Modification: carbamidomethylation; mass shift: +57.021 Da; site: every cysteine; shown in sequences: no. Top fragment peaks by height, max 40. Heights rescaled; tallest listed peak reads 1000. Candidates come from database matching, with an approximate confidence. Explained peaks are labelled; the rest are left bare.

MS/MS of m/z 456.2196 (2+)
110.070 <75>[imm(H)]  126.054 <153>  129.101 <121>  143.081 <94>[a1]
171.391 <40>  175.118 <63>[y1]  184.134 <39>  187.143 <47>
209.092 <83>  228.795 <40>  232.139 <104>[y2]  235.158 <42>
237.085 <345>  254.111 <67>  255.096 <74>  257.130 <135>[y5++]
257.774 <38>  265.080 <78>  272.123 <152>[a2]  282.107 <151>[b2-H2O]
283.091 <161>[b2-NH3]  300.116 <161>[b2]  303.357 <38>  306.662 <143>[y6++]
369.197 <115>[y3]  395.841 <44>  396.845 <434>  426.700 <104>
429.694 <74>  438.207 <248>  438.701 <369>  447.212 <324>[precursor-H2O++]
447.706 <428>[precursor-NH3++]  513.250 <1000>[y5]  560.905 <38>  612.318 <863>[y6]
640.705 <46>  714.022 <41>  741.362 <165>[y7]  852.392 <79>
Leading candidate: [+42.0106]-QEVGSHGR
Assignment confidence: confident, 99%
Also possible: none
PTMs: acetylation on the N-terminus; Calculated monoisotopic mass: 910.4257 Da; Mass error: -1.1 ppm; Matched intensity: 61%; Backbone bonds with an ion: 6 of 7; From protein: Serine--tRNA ligase, cytoplasmic (SARS1, P49591); Protein positions: 303-310; Organism: Homo sapiens; Observed mass: 910.425 Da; Residues the ladder does not order: G4-S5

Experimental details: Sample from Homo sapiens. Digestion enzyme: trypsin. Frag. method: HCD.